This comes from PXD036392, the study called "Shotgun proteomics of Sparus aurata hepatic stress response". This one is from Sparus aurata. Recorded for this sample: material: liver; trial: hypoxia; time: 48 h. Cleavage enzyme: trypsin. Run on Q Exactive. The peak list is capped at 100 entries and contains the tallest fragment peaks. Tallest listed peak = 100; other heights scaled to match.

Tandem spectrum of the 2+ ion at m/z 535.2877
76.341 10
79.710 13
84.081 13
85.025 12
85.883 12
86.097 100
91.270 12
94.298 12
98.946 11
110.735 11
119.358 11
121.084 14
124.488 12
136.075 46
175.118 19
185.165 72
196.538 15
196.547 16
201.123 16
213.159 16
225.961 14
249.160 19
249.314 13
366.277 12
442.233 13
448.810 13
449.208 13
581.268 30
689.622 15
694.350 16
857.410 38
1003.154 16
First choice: VIYLENYR
Reliability: very high, 98%
Formula: C50H76N12O14; Mass error: +0.4 ppm; Intensity explained: 52%; Backbone bonds with an ion: 4 of 7; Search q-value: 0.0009; Source protein: Alpha-1,4 glucan phosphorylase (PYGL, A0A671WE08); Residues: 641-648; Order not fixed by the main ion series: V1-I2, E5-Y7
Ions assigned:
- 86.097: Imm-L/I
- 185.165: a2
- 136.075: Imm-Y
- 857.410: y6
- 581.268: y4
- 175.118: y1
- 694.350: y5
- 213.159: b2